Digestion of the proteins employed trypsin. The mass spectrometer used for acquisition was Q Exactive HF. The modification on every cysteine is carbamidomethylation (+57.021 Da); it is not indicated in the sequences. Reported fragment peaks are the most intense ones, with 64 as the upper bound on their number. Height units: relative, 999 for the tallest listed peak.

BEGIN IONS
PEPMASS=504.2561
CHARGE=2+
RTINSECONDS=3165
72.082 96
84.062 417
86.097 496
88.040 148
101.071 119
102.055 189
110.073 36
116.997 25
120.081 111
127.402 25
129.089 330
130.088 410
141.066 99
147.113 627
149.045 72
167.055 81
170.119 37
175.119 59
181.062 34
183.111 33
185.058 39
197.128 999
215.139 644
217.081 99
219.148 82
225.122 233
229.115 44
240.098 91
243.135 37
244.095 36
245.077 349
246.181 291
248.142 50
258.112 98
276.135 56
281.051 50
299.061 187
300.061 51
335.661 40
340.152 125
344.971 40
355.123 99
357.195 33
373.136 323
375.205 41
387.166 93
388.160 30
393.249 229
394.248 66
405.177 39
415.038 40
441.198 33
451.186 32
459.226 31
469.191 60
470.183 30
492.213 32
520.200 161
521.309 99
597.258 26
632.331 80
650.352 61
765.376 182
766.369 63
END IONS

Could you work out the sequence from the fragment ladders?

The precursor is at m/z 504.2561, its charge is 2+, and its neutral mass is 1006.498 Da.

From a start of water plus a proton (19.018), the y ions read from the C-terminal end:
y1 147.113: +128.095 = K
y2 246.181: +99.068 = V
y3 393.249: +147.068 = F
y4 521.309: +128.060 = Q
y5 650.352: +129.043 = E
y6 765.376: +115.024 = D
End of the y ladder to MH+: 242.13 = a gap that could be E + L/I, or K + N

These steps get as far as {242.13}DEQFVK, leaving the gaps open.

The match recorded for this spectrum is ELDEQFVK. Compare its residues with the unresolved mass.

242.13: EL, 242.127 by calculation
Total: 1006.497 Da calculated, 1006.498 Da from the precursor.

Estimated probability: 0.99
Peak assignments:
- 147.113: y1+ +K
- 246.181: y2+ +V
- 393.249: y3+ +F
- 521.309: y4+ +Q
- 650.352: y5+ +E
- 765.376: y6+ +D
- 243.135: b2+ +EL
- 130.088: y1-NH3+
- 225.122: b2-H2O+
- 340.152: b3-H2O+
- 469.191: b4-H2O+
- 102.055: a1+
- 215.139: a2+
- 217.081: internal DE-CO
- 245.077: internal DE
- 248.142: internal QF-CO
- 276.135: internal QF
- 355.123: internal DEQ-H2O
- 373.136: internal DEQ
- 375.205: internal QFV
- 387.166: internal EQF-H2O
- 405.177: internal EQF
- 520.200: internal DEQF
- 72.082: immonium V
- 86.097: immonium L/I
- 88.040: immonium D
- 101.071: immonium Q
- 120.081: immonium F